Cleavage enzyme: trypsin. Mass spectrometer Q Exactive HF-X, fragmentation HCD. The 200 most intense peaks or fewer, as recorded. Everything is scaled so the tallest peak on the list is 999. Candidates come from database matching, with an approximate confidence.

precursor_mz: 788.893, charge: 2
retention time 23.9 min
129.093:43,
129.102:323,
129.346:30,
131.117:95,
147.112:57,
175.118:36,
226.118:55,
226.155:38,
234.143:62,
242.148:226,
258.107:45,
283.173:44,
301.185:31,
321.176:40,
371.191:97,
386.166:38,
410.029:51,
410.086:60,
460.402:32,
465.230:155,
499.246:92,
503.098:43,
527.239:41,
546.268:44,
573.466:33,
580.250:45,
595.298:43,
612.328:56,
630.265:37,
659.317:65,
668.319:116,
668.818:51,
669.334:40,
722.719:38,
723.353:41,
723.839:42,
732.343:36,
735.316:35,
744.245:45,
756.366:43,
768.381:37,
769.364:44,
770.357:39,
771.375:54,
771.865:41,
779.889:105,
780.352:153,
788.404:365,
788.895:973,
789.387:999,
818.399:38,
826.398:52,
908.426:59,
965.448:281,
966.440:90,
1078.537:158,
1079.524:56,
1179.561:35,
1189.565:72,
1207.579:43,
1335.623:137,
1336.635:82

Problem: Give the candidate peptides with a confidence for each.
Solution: LQEQLGKAEDGSSSK
Match probability: 99%

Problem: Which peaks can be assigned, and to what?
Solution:
  129.102 y1-H2O+
  147.112 y1+
  234.143 y2+
  242.148 b2+
  258.107 int(QE)
  321.176 y3+
  371.191 b3+
  386.166 int(QEQ)
  465.230 y5+
  499.246 b4+
  580.250 y6+
  595.298 b5-NH3+
  612.328 b5+
  659.317 y13-H2O++
  668.319 y13++
  668.818 y13++ 13C
  723.353 y14-H2O++
  723.839 y14-NH3++
  732.343 y14++
  779.889 p-H2O++
  788.895 p++
  908.426 y9+
  965.448 y10+
  1078.537 y11+
  1189.565 y12-NH3+
  1335.623 y13+
  1336.635 y13+ 13C

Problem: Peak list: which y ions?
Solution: y1, y2, y3, y5, y6, y9, y10, y11, y13 and y14.

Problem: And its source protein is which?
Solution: Ribosome-binding protein 1 (Rrbp1, Q99PL5), residues 1586 to 1600.

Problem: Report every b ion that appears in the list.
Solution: b2, b3, b4 and b5.